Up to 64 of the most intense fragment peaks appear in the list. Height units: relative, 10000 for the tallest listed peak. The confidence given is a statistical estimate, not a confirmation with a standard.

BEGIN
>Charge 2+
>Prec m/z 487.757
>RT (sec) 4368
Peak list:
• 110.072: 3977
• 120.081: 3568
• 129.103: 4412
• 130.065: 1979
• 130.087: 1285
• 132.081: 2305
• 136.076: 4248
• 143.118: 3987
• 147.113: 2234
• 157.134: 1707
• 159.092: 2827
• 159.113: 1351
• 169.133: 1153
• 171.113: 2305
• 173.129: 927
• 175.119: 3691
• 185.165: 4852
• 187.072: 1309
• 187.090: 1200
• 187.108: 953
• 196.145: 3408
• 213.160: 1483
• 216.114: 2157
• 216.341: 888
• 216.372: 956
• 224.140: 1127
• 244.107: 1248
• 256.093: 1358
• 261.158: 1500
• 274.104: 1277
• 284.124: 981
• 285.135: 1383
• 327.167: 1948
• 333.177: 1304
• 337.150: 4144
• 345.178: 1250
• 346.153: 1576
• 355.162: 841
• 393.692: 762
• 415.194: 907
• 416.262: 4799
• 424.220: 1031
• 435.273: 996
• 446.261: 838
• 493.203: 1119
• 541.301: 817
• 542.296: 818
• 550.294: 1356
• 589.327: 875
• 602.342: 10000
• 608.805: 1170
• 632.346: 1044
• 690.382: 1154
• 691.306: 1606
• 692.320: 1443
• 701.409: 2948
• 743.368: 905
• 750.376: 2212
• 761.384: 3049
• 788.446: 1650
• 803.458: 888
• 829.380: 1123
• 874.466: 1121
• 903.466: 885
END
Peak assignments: 175.119 y1 +R | 416.262 y4 +GAL | 602.342 y5 +W | 701.409 y6 +V | 788.446 y7 +S | 903.466 y8 +N[+0.9840] | 187.072 b2 +AN[+0.9840] | 274.104 b3 +S | 256.093 b3-H2O | 355.162 b4-H2O | 159.092 imm. W
Top hit: AN[+0.9840]SVWGALR, probability 99%
Modified residues: deamidation on N2 | Formula: C43H67N13O13 | Intensity explained: 25% | Species: Mus musculus

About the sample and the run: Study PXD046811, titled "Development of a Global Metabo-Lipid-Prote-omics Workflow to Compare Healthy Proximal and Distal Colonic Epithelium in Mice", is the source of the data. Material from Mus musculus was analysed. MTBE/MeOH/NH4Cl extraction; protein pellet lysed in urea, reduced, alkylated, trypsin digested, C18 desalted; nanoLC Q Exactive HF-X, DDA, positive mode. Experimental condition: genotype: wild type; health: healthy. Digested with trypsin. The peptide ions were fragmented by HCD; the mass spectrometer was Q Exactive HF-X.